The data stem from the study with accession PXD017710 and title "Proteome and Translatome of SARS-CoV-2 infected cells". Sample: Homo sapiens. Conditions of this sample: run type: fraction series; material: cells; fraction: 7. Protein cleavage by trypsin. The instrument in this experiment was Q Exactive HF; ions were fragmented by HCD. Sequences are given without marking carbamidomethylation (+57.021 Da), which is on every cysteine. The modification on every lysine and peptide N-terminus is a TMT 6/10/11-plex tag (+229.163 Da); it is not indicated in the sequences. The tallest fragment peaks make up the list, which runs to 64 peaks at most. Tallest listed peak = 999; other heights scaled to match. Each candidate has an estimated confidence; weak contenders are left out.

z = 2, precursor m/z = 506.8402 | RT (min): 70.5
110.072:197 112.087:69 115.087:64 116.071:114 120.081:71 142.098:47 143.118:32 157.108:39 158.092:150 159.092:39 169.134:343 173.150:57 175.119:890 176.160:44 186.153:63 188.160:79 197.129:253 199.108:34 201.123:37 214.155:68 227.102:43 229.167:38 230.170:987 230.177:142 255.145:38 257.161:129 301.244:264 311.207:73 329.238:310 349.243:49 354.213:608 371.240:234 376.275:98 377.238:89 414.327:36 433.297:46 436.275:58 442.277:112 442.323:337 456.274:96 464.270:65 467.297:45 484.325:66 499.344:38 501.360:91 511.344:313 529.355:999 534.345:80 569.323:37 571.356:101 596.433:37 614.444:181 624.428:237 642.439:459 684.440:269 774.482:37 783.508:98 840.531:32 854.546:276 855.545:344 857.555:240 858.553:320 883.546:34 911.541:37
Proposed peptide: VLSIPVR
Posterior probability: 0.70
Other contenders: VLSLPVR (0.30)
I/L variants: identical fragment masses.
Neutral mass: 1011.666 Da
Identified fragments (best match):
110.072 197 unassigned
112.087 69 imm R-NH3
115.087 64 unassigned
116.071 114 unassigned
120.081 71 unassigned
142.098 47 unassigned
143.118 32 unassigned
157.108 39 y1-H2O+
158.092 150 y1-NH3+
159.092 39 unassigned
169.134 343 PV-CO internal
173.150 57 unassigned
175.119 890 y1+
176.160 44 unassigned
186.153 63 unassigned
188.160 79 unassigned
197.129 253 PV internal
199.108 34 unassigned
201.123 37 LS internal
214.155 68 unassigned
227.102 43 unassigned
229.167 38 unassigned
230.170 987 intact tag
230.177 142 unassigned
255.145 38 unassigned
257.161 129 y2-NH3+
301.244 264 a1+
311.207 73 unassigned
329.238 310 b1+
349.243 49 unassigned
354.213 608 y3-NH3+
371.240 234 y3+
376.275 98 unassigned
377.238 89 unassigned
414.327 36 a2+
433.297 46 unassigned
436.275 58 unassigned
442.277 112 unassigned
442.323 337 b2+
456.274 96 unassigned
464.270 65 unassigned
467.297 45 y4-NH3+
484.325 66 y4+
499.344 38 unassigned
501.360 91 a3+
511.344 313 b3-H2O+
529.355 999 b3+
534.345 80 unassigned
569.323 37 unassigned
571.356 101 y5+
596.433 37 unassigned
614.444 181 a4+
624.428 237 b4-H2O+
642.439 459 b4+
684.440 269 y6+
774.482 37 unassigned
783.508 98 unassigned
840.531 32 unassigned
854.546 276 unassigned
855.545 344 unassigned
857.555 240 unassigned
858.553 320 unassigned
883.546 34 unassigned
911.541 37 unassigned